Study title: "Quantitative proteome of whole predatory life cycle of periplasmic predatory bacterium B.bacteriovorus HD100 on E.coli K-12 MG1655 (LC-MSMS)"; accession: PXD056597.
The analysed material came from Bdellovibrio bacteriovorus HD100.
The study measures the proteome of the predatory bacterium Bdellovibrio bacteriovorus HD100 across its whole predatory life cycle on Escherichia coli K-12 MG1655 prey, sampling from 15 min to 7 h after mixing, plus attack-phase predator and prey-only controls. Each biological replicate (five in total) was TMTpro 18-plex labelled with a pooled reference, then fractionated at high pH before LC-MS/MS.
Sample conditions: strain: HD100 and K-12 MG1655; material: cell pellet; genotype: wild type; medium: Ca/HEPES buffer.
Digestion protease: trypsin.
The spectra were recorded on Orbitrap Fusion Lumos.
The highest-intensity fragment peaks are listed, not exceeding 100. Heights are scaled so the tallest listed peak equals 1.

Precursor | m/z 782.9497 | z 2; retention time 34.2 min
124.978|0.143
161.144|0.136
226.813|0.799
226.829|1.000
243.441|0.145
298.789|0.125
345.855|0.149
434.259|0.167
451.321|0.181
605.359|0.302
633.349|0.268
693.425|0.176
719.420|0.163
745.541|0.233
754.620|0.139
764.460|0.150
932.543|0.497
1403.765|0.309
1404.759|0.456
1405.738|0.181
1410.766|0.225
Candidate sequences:
1) [+304.2071]-EQAPAANQK[+304.2071] (confidence 99%)
Mods: a TMTpro tag on the N-terminus and a TMTpro tag on K9
Elemental formula: C55[13C]14H115N15[15N]4O21
Intensity explained: 29%
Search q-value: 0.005
Protein: AgmX/PglI C-terminal domain-containing protein (Bd1476, Q6MMZ3)
Position in protein: 264-272
Precursor neutral mass: 1563.885 Da
Order taken from the database: Q2-A3, P4-A5, N7-Q8
Identified fragments:
mz,ion
434.26,b_1
451.32,y_1
605.36,a_3
633.35,b_3
693.43,y_3
764.46,y_4
932.54,y_6